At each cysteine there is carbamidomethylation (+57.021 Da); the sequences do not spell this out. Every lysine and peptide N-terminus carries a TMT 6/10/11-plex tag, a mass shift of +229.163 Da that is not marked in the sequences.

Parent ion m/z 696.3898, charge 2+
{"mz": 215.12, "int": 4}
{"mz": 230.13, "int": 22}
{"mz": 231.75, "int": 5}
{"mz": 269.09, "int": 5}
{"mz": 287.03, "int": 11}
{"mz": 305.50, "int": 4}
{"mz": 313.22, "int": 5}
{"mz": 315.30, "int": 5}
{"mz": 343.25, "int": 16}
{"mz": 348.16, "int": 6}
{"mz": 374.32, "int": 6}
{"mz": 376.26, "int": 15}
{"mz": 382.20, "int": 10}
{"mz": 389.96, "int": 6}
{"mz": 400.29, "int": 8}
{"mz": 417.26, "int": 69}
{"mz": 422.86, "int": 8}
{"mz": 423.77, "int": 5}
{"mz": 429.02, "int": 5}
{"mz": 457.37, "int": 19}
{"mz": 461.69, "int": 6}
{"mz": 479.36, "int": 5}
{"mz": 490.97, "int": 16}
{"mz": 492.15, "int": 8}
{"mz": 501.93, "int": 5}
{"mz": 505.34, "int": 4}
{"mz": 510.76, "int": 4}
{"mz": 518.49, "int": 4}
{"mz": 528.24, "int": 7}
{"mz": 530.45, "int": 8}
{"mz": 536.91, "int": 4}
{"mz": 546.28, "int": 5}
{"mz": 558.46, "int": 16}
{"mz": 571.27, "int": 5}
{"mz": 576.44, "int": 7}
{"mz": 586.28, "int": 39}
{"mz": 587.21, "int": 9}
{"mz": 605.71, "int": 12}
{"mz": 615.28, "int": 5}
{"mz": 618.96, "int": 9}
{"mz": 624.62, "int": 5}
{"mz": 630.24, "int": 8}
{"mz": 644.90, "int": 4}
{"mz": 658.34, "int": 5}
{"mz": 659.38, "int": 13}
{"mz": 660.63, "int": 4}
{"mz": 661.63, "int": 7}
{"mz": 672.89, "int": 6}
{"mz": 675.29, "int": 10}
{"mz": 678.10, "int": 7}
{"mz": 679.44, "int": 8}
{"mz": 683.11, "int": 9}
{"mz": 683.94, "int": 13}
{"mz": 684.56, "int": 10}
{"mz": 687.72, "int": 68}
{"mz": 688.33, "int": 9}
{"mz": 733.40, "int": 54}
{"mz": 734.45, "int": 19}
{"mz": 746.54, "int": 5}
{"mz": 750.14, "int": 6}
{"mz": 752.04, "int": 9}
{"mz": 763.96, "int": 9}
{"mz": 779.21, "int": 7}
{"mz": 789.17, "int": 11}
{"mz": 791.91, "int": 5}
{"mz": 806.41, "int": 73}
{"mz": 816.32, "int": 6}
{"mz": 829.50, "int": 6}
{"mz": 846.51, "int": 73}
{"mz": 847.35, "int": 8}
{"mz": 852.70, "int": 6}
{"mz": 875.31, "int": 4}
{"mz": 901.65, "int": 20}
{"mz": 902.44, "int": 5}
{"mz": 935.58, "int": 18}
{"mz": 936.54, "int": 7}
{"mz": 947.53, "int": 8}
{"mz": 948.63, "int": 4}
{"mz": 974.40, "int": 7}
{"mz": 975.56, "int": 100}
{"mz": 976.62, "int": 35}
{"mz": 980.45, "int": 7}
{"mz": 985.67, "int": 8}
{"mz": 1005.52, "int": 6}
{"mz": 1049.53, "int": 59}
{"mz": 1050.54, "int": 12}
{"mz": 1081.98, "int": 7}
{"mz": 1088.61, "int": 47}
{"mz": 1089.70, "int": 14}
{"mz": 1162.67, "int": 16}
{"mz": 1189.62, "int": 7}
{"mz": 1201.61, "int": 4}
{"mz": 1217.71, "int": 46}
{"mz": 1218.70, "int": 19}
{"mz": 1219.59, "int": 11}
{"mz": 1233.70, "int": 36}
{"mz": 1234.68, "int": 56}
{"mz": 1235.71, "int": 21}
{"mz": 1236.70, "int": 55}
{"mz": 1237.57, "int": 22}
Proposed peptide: LNEFLELER (0.99)
Modifications: only the fixed ones
Monoisotopic mass: 1390.7659 Da
Precursor error: -0.6 ppm
Share of listed intensity explained: 56%
Cleavages seen: 8 of 8
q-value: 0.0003
Protein match: Cytospin-B (SPECC1, Q5M775)
Residues: 519-527
Explained peaks: y3 (417.26), y4 (546.28), y5 (659.38), y6 (806.41), y7 (935.58), y8 (1049.53), b1 (343.25), b2 (457.37), b3 (586.28), b4 (733.40), b5 (846.51), b6 (975.56), b7 (1088.61), b8 (1217.71), y3-NH3 (400.29), y4-H2O (528.24), b5-NH3 (829.50), a1 (315.30), a3 (558.46), a6 (947.53), p-H2O(2+) (687.72), b3 iso1 (587.21), b4 iso1 (734.45), b5 iso1 (847.35), y7 iso1 (936.54), b6 iso1 (976.62), y8 iso1 (1050.54), b7 iso1 (1089.70), b8 iso1 (1218.70)

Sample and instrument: Organism of origin: Homo sapiens. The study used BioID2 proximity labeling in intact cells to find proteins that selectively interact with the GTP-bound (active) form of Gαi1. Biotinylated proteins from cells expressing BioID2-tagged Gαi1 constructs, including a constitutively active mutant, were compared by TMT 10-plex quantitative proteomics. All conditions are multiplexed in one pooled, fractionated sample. The peptides result from digestion with trypsin. Instrument used: Orbitrap Fusion. Fragmentation used: CID. Low-resolution MS/MS; allow 0.5 m/z on fragment masses.